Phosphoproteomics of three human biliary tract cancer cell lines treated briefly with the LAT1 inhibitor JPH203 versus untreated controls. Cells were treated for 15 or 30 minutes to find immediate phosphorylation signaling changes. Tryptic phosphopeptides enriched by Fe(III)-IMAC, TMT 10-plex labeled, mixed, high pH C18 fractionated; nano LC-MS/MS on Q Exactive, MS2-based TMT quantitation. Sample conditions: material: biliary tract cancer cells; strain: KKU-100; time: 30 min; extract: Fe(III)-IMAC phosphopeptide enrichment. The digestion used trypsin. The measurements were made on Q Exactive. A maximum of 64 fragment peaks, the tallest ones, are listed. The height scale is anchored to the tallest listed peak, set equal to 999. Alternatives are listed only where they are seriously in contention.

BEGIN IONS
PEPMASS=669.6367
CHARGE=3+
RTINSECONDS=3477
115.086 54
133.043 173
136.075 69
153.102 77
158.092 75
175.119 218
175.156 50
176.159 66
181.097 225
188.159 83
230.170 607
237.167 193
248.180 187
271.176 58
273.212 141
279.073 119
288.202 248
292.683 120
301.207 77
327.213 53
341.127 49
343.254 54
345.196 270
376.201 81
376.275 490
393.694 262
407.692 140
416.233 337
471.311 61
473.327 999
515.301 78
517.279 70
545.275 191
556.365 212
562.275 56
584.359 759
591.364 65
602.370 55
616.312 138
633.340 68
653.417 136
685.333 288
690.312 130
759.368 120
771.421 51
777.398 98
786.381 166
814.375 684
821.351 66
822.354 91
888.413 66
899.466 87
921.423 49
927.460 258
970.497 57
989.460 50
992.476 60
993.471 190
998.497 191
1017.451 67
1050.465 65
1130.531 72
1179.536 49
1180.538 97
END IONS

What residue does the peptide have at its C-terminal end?
Residue: lysine (K).

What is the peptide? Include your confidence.
[TMT6plex]-ADEAS[Phospho]ELAC[Carbamidomethyl]PT[Phospho]PK[TMT6plex]
Conf.: confident

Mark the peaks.
376.28 y1
473.33 y2
237.17 y2²⁺
376.20 y4²⁺
301.21 b1
416.23 b2
545.28 b3
616.31 b4
556.37 y3-H3PO4
653.42 y4-H3PO4
327.21 y4-H3PO4²⁺
685.33 b5-H3PO4
814.38 b6-H3PO4
927.46 b7-H3PO4
998.50 b8-H3PO4
273.21 a1
517.28 a3
279.07 internal-PT[Phospho]
133.04 immonium C(cam)
230.17 tag ion